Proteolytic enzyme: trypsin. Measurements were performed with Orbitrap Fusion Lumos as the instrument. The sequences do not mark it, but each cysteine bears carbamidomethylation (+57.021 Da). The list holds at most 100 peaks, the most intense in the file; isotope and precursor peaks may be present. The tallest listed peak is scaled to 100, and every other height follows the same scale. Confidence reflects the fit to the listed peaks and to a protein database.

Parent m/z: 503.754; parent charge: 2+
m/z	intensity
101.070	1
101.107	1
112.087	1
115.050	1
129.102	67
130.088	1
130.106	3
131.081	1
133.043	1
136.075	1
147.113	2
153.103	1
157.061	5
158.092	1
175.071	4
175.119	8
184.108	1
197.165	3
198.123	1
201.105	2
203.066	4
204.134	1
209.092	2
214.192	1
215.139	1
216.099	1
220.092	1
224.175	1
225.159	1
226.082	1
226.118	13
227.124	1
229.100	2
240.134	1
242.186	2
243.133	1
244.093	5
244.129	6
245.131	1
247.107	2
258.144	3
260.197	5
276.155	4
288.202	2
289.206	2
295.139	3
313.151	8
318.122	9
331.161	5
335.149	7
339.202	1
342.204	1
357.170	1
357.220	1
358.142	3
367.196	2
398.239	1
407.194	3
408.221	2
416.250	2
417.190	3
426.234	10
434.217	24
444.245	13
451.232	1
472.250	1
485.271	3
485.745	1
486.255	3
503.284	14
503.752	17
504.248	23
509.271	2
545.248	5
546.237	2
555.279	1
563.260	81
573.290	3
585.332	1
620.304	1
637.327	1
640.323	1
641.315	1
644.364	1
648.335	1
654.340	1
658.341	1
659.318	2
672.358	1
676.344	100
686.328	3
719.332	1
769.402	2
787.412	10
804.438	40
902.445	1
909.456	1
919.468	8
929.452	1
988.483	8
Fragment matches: 175.119 y1 | 335.149 y2 | 434.217 y3 | 563.260 y4 | 676.344 y5 | 804.438 y6 | 919.468 y7 | 203.066 b2 | 331.161 b3 | 444.245 b4 | 573.290 b5 | 672.358 b6 | 158.092 y1-NH3 | 318.122 y2-NH3 | 417.190 y3-NH3 | 545.248 y4-H2O | 546.237 y4-NH3 | 659.318 y5-NH3 | 787.412 y6-NH3 | 902.445 y7-NH3 | 451.232 y7-H2O++ | 313.151 b3-H2O | 426.234 b4-H2O | 555.279 b5-H2O | 654.340 b6-H2O | 175.071 a2 | 416.250 a4 | 644.364 a6 | 503.752 prec++ | 214.192 internal KL-CO | 215.139 internal LE-CO | 242.186 internal KL | 243.133 internal LE | 244.129 internal DK | 342.204 internal LEV | 486.255 internal DKLE | 101.107 imm. K | 112.087 imm. R-NH3 | 133.043 imm. C(cam) | 245.131 internal DK M+1
Proposed sequence: SDKLEVCR
Certainty: 99%
Theoretical neutral mass: 1005.4913 Da
Backbone bonds with an ion: 7 of 7
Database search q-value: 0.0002
Observed mass: 1005.493 Da